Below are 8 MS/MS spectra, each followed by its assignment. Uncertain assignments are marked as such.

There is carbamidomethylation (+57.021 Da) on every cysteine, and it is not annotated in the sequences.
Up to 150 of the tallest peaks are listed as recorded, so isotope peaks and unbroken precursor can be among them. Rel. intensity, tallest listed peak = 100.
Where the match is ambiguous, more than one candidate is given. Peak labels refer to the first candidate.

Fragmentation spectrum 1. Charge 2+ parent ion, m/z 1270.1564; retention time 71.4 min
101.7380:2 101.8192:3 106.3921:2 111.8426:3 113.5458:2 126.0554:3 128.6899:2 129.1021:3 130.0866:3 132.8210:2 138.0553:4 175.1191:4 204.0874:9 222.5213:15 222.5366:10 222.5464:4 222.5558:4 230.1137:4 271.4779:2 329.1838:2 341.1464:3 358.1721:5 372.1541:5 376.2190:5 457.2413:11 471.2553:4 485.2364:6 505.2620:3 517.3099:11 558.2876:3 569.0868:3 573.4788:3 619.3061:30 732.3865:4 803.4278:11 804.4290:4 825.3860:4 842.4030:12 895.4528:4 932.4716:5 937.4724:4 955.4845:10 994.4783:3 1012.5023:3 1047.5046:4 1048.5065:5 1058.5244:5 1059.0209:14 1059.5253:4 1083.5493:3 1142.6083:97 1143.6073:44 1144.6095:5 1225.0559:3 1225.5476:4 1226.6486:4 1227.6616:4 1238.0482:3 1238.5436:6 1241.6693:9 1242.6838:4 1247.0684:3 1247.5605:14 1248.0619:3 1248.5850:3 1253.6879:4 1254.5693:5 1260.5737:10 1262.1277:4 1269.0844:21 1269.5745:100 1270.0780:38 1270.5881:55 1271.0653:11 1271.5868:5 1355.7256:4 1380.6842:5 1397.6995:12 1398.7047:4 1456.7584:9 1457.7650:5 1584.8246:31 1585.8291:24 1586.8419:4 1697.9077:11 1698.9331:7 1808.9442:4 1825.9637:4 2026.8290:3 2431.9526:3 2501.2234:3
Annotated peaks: 376.22 y3; 505.26 y4; 619.31 y5; 732.39 y6; 803.43 y7; 932.47 y8; 1142.61 y10; 1241.67 y11; 1355.73 y12; 1456.76 y13; 1584.82 y15; 1697.91 y16; 1825.96 y17; 372.15 b5; 485.24 b6; 842.40 b9; 955.48 b10; 1012.50 b11; 1083.55 b12; 1397.70 b15; 129.10 y1-H2O; 130.09 y1-NH3; 1808.94 y17-NH3; 825.39 b9-NH3; 937.47 b10-H2O; 1380.68 b15-NH3; 230.11 a3; 457.24 a6; 329.18 internal-GGIT; 358.17 internal-TQQ; 471.26 internal-ITQQ; 804.43 y7 iso1; 1143.61 y10 iso1; 1144.61 y10 iso2; 1398.70 b15 iso1; 1457.77 y13 iso1; 1585.83 y15 iso1; 1586.84 y15 iso2
Rank 1: GEAGGITQQIGATNVPLEAINEQTK, very strong
Modified residues: none
Formula: C107H179N31O40
Intensity explained: 48%
Bonds covered: 16 of 24
Source protein: Eukaryotic translation initiation factor 5B (EIF5B, O60841)
Organism: Homo sapiens
Residues whose order the peaks leave open: G1-G5, T7-Q8, P16-L17, Q23-K25

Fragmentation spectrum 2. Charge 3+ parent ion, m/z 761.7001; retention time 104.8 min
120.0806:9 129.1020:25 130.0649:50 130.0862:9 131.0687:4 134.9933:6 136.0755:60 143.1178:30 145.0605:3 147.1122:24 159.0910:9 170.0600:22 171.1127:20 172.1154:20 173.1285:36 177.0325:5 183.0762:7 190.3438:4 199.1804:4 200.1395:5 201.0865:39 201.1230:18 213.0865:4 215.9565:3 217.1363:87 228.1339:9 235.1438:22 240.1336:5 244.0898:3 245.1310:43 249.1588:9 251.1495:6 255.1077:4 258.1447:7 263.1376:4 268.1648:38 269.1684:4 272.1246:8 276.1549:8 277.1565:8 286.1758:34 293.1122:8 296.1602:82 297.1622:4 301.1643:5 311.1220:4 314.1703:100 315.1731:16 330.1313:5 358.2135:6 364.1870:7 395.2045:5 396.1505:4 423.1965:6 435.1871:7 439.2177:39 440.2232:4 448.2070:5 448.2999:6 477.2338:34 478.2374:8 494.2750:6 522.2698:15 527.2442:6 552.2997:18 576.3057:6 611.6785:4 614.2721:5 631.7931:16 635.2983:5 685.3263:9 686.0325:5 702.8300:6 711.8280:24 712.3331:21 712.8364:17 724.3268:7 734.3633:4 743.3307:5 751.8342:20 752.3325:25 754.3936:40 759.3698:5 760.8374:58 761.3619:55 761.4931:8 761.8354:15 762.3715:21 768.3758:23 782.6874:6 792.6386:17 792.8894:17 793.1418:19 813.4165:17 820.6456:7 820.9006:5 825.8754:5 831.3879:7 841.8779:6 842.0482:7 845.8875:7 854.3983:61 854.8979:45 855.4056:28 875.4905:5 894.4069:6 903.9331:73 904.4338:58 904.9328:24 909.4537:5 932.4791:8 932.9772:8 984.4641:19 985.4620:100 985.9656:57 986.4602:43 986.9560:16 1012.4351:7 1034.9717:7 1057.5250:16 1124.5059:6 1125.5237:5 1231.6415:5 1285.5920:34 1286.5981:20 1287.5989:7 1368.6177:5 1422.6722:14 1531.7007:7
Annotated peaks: 147.11 y1; 276.15 y2; 439.22 y3; 552.30 y4; 984.46 y8; 1285.59 y11; 1422.67 y12; 711.83 y12^2+; 768.38 y13^2+; 825.88 y14^2+; 854.40 y15^2+; 903.93 y16^2+; 985.46 y17^2+; 201.09 b2; 314.17 b3; 477.23 b4; 576.31 b5; 129.10 y1-H2O; 130.09 y1-NH3; 258.14 y2-H2O; 702.83 y12-H2O^2+; 759.37 y13-H2O^2+; 845.89 y15-NH3^2+; 183.08 b2-H2O; 296.16 b3-H2O; 286.18 a3; 173.13 internal-SL-CO; 201.12 internal-SL; 217.14 internal-ML-CO; 235.14 internal-YV-CO; 245.13 internal-ML; 249.16 internal-LY-CO; 251.15 internal-LH; 263.14 internal-YV; 272.12 internal-VGD; 277.16 internal-LY; 293.11 internal-YE; 364.19 internal-SLY; 423.20 internal-GDLH; 435.19 internal-YVGD; 136.08 immonium Y; 297.16 b3-H2O iso1; 315.17 b3 iso1; 440.22 y3 iso1; 478.24 b4 iso1; 712.33 y12^2+ iso1; 712.84 y12^2+ iso2; 854.90 y15^2+ iso1; 855.41 y15^2+ iso2; 904.43 y16^2+ iso1; 904.93 y16^2+ iso2; 985.97 y17^2+ iso1; 986.46 y17^2+ iso2; 986.96 y17^2+ iso3; 1286.60 y11 iso1; 1287.60 y11 iso2
Rank 1: [Acetyl]-ASLYVGDLHSDVTEAMLYEK, very strong
Modified residues: acetylation on the N-terminus
Formula: C101H155N23O35S
Intensity explained: 64%
Bonds covered: 13 of 19
Source protein: Polyadenylate-binding protein 4 (PABPC4, Q13310)
Organism: Homo sapiens
Residues whose order the peaks leave open: A1-S2, S10-V12, T13-M16

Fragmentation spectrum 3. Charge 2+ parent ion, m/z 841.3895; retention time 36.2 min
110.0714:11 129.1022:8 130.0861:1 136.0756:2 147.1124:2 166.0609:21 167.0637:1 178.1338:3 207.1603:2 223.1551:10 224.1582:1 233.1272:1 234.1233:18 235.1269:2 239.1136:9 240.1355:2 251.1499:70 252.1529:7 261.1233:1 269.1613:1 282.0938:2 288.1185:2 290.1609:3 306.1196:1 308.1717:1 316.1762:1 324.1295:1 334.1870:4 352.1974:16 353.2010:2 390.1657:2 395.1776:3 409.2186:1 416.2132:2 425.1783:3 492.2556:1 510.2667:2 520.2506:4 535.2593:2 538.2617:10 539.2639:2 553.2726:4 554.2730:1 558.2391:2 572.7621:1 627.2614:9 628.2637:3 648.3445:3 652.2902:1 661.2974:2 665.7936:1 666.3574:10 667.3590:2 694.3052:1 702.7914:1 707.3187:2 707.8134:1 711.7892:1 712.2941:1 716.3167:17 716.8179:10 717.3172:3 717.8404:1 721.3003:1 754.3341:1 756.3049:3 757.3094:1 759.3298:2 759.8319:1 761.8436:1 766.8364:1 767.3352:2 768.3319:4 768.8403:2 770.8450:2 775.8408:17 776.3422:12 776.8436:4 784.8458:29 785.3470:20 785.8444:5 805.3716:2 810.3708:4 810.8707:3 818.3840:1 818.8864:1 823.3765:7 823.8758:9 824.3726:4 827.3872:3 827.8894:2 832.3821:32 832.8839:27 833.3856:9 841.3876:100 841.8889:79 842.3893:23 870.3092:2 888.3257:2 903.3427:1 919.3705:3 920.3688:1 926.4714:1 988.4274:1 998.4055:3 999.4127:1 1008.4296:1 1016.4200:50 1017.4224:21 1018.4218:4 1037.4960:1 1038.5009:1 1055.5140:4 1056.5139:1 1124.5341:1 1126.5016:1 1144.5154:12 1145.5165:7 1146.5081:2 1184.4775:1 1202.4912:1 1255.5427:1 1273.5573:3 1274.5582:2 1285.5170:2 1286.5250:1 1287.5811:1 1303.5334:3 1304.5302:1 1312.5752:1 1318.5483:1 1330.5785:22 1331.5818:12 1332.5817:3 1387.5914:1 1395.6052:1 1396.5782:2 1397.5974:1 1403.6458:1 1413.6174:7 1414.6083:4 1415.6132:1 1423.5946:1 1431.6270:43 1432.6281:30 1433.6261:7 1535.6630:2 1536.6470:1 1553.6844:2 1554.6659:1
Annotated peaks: 627.26 y6; 756.30 y7; 919.37 y8; 1016.42 y9; 1144.52 y10; 572.76 y10^2+; 1273.56 y11; 1330.58 y12; 665.79 y12^2+; 1431.63 y13; 716.32 y13^2+; 784.85 y14^2+; 251.15 b2; 352.20 b3; 409.22 b4; 538.26 b5; 666.36 b6; 926.47 b8; 1055.51 b9; 998.41 y9-H2O; 1126.50 y10-H2O; 1255.54 y11-H2O; 1312.58 y12-H2O; 1413.62 y13-H2O; 707.32 y13-H2O^2+; 775.84 y14-H2O^2+; 334.19 b3-H2O; 520.25 b5-H2O; 648.34 b6-H2O; 1037.50 b9-H2O; 223.16 a2; 510.27 a5; 832.38 parent-H2O^2+; 841.39 parent^2+; 233.13 internal-PY-CO; 239.11 internal-HT; 261.12 internal-PY; 288.12 internal-TGE; 390.17 internal-PYE; 416.21 internal-TGEK; 110.07 immonium H; 136.08 immonium Y; 224.16 a2 iso1; 252.15 b2 iso1; 353.20 b3 iso1; 539.26 b5 iso1; 628.26 y6 iso1; 667.36 b6 iso1; 716.82 y13^2+ iso1; 717.32 y13^2+ iso2; 757.31 y7 iso1; 776.34 y14-H2O^2+ iso1; 776.84 y14-H2O^2+ iso2; 785.35 y14^2+ iso1; 785.84 y14^2+ iso2; 832.88 parent-H2O^2+ iso1; 833.39 parent-H2O^2+ iso2; 841.89 parent^2+ iso1; 842.39 parent^2+ iso2; 920.37 y8 iso1; 999.41 y9-H2O iso1; 1017.42 y9 iso1; 1018.42 y9 iso2; 1038.50 b9-H2O iso1; 1056.51 b9 iso1; 1145.52 y10 iso1; 1274.56 y11 iso1; 1331.58 y12 iso1; 1332.58 y12 iso2; 1432.63 y13 iso1; 1433.63 y13 iso2
Rank 1: IHTGEKPYENPNPN[Deamidated]A, moderate / IHTGEKPYEN[Deamidated]PNPNA, very weak / IHTGEKPYENPN[Deamidated]PNA, very weak
Same sequence; the site is what is uncertain.
Source protein: Zinc finger protein 627 (ZNF627, Q7L945)
Organism: Homo sapiens

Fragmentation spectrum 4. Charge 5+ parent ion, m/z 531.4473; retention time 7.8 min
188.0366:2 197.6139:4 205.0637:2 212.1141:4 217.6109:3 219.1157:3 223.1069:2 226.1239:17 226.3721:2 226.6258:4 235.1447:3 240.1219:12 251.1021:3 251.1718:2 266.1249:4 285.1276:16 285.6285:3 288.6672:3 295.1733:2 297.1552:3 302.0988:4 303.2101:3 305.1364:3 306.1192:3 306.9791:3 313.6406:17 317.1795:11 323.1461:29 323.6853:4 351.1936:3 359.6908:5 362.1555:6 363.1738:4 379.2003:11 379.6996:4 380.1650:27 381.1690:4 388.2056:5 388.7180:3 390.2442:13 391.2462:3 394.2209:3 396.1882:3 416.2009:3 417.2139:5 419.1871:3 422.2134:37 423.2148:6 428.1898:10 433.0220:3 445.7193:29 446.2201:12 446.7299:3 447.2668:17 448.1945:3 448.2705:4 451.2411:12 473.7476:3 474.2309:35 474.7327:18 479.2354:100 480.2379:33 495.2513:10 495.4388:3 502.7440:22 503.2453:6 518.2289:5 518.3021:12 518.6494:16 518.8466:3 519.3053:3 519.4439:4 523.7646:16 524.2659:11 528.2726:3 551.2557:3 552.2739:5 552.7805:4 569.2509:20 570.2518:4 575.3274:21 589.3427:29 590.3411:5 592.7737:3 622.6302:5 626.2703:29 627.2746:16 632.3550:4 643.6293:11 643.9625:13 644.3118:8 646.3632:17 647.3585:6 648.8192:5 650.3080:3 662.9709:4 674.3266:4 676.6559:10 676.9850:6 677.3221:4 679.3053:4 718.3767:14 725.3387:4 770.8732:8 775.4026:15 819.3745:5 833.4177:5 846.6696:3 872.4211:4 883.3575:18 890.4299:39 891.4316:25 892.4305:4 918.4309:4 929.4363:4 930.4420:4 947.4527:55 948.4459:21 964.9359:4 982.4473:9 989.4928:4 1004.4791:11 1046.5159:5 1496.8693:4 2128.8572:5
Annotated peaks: 447.27 y4; 575.33 y5; 646.36 y6; 323.69 y6^2+; 775.40 y7; 388.21 y7^2+; 890.43 y8; 445.72 y8^2+; 947.45 y9; 474.23 y9^2+; 1046.52 y10; 523.76 y10^2+; 964.94 y17^2+; 643.63 y17^3+; 266.12 b2; 323.15 b3; 422.21 b4; 569.25 b5; 285.13 b5^2+; 725.34 b7; 363.17 b7^2+; 379.20 y7-H2O^2+; 872.42 y8-H2O; 929.44 y9-H2O; 305.14 b3-H2O; 306.12 b3-NH3; 650.31 b6-H2O; 448.19 b9-H2O^2+; 394.22 a4; 302.10 internal-GDE; 285.63 b5^2+ iso1; 379.70 y7-H2O^2+ iso1; 423.21 b4 iso1; 446.22 y8^2+ iso1; 448.27 y4 iso1; 474.73 y9^2+ iso1; 524.27 y10^2+ iso1; 570.25 b5 iso1; 643.96 y17^3+ iso1; 891.43 y8 iso1; 892.43 y8 iso2; 930.44 y9-H2O iso1
Rank 1: HQGVM[Oxidation]VGMGQKDCYVGDEAQSKRG, strong
Modified residues: oxidation on M5
Formula: C107H173N35O38S3
Intensity explained: 43%
Bonds covered: 12 of 23
Source protein: Beta-actin-like protein 2 (ACTBL2, Q562R1)
Organism: Homo sapiens
Residues whose order the peaks leave open: H1-Q2, V6-G7, M8-Y14, S21-G24

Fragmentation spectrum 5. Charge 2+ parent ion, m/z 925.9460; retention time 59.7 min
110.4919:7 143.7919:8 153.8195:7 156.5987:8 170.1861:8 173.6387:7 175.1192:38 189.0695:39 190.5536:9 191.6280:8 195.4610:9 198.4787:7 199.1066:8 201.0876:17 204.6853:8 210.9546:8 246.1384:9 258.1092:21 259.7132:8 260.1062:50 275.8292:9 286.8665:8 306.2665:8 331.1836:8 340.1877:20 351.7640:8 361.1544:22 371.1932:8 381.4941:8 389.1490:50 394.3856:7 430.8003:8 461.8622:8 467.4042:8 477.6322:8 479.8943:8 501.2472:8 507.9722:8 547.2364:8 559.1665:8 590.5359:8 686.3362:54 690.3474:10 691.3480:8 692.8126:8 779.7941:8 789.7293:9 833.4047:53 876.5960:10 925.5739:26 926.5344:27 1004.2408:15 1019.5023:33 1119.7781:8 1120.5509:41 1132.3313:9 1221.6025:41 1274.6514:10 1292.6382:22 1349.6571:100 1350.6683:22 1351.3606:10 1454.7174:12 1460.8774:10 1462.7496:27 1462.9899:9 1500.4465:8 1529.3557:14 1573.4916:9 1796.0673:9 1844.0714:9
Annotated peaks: 175.12 y1; 686.34 y5; 833.40 y6; 1019.50 y8; 1120.55 y9; 1221.60 y10; 1292.64 y11; 1349.66 y12; 1462.75 y13; 189.07 b2; 260.11 b3; 389.15 b4; 501.25 y8-H2O^2+; 361.15 a4; 201.09 internal-AE; 258.11 internal-GAE; 371.19 internal-GAEI; 1350.67 y12 iso1
Rank 1: MGAEIGATTSVFPYNHR, very strong
Modified residues: none
Formula: C81H123N23O25S
Intensity explained: 56%
Bonds covered: 11 of 16
Source protein: Aconitate hydratase, mitochondrial (ACO2, Q99798)
Organism: Homo sapiens
Residues whose order the peaks leave open: M1-G2, S10-V11, P13-H16

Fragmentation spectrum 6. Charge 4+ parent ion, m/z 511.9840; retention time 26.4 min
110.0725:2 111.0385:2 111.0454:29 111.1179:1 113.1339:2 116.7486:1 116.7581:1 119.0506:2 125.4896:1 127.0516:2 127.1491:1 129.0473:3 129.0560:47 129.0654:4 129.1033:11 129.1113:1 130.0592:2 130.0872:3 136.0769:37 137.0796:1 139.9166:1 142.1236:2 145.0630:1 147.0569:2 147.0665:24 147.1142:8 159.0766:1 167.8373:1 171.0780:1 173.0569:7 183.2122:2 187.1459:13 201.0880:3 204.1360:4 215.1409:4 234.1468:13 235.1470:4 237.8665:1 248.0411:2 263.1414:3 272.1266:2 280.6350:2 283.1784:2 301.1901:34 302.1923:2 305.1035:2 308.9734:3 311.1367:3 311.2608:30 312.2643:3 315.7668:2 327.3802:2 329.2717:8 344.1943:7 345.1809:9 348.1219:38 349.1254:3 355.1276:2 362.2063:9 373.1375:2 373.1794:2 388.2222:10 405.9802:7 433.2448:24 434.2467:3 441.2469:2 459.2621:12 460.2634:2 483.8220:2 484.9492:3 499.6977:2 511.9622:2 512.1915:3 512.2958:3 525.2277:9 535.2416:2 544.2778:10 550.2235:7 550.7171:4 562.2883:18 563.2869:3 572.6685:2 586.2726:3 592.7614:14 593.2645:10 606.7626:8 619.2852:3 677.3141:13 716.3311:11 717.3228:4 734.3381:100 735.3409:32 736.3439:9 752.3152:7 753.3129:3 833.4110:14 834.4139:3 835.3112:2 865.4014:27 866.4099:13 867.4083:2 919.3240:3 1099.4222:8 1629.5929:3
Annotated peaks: 147.11 y1; 234.15 y2; 362.21 y3; 433.24 y4; 562.29 y5; 677.31 y6; 734.34 y7; 833.41 y8; 129.10 y1-H2O; 130.09 y1-NH3; 344.19 y3-H2O; 345.18 y3-NH3; 544.28 y5-H2O; 716.33 y7-H2O; 272.13 internal-VGD; 373.14 internal-GDEA; 136.08 immonium Y; 137.08 immonium Y iso1; 434.25 y4 iso1; 563.29 y5 iso1; 735.34 y7 iso1; 736.34 y7 iso2; 834.41 y8 iso1
Rank 1: VMVGM[Oxidation]GQKDSYVGDEAQSK, weak / VM[Oxidation]VGMGQKDSYVGDEAQSK, very weak
Same sequence; the site is what is uncertain.

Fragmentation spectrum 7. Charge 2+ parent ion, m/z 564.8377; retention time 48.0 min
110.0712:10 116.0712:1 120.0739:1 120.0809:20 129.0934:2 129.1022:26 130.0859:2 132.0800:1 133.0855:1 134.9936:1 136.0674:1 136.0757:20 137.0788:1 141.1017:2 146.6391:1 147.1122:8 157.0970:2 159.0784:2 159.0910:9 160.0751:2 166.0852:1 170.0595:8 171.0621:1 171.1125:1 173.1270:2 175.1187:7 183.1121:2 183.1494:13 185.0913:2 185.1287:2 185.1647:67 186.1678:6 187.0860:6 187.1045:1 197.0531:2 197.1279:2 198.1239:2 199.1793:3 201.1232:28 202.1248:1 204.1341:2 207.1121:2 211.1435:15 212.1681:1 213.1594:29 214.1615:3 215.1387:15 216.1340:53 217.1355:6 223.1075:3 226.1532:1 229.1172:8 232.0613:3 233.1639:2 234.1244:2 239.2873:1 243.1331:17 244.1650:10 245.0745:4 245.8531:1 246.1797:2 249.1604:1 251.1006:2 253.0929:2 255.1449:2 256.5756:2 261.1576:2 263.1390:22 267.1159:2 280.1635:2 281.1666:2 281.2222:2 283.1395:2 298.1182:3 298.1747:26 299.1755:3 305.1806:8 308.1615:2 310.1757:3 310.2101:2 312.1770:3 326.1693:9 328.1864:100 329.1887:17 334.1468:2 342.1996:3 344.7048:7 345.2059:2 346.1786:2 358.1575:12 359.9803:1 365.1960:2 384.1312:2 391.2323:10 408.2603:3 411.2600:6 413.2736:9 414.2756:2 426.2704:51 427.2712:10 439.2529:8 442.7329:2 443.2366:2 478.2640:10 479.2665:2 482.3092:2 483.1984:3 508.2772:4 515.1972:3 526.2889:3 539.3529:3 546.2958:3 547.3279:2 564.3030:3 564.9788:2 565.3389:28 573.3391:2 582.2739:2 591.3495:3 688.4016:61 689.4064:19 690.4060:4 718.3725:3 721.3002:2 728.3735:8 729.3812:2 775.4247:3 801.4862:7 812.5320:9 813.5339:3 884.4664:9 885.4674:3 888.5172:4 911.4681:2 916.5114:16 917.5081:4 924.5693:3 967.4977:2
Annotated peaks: 166.09 y1; 263.14 y2; 391.23 y3; 478.26 y4; 591.35 y5; 688.40 y6; 344.70 y6^2+; 801.49 y7; 916.51 y8; 213.16 b2; 328.19 b3; 573.34 y5-H2O; 310.18 b3-H2O; 185.16 a2; 280.16 internal-PIS-H2O; 298.17 internal-PIS; 326.17 internal-DLP; 411.26 internal-LPIS; 426.27 internal-PISK; 439.25 internal-DLPI; 120.08 immonium F; 186.17 a2 iso1; 214.16 b2 iso1; 299.18 internal-PIS iso1; 329.19 b3 iso1; 345.21 y6^2+ iso1; 427.27 internal-PISK iso1; 479.27 y4 iso1; 689.41 y6 iso1; 690.41 y6 iso2; 917.51 y8 iso1
Rank 1: LVDLPISKPF, very strong
Modified residues: none
Formula: C55H89N11O14
Intensity explained: 50%
Bonds covered: 8 of 9
Source protein: E3 ubiquitin-protein ligase HECTD1 (HECTD1, Q9ULT8)
Organism: Homo sapiens
Residues whose order the peaks leave open: L1-V2

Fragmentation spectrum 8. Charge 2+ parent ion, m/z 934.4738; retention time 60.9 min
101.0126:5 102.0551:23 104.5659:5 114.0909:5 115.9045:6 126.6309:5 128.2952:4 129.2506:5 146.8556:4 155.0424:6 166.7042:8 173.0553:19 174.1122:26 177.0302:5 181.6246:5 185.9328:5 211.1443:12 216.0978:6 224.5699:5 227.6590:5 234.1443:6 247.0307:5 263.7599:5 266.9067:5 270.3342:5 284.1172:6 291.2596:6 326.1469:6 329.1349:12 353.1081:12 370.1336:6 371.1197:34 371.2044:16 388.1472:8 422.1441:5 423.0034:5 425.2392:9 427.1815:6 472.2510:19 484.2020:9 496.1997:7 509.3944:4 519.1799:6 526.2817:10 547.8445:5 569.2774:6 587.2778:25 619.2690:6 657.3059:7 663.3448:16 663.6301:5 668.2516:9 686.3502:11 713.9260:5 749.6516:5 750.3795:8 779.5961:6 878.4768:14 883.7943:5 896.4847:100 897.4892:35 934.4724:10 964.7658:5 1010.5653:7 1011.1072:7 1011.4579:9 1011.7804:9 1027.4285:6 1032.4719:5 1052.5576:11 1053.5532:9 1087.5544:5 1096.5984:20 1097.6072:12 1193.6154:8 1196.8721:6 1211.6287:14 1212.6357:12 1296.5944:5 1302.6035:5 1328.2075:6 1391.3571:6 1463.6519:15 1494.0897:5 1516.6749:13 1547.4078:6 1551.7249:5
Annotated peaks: 234.14 y2; 371.20 y3; 472.25 y4; 587.28 y5; 686.35 y6; 896.48 y8; 1096.60 y10; 1211.63 y11; 878.48 y8-H2O; 1193.62 y11-H2O; 326.15 internal-THS; 425.24 internal-PLVD; 663.34 internal-PLVDTH; 102.06 immonium E; 897.49 y8 iso1; 1097.61 y10 iso1; 1212.64 y11 iso1
Rank 1: [Carbamyl]-RETNLDSLPLVDTHSK, strong
Modified residues: carbamylation on the N-terminus
Formula: C78H130N24O29
Intensity explained: 40%
Bonds covered: 8 of 15
Source protein: Vimentin (VIM, P08670)
Organism: Homo sapiens
Residues whose order the peaks leave open: R1-L5, S7-L8, P9-L10, S15-K16

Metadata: Species: Homo sapiens. Fragment ions were generated by HCD.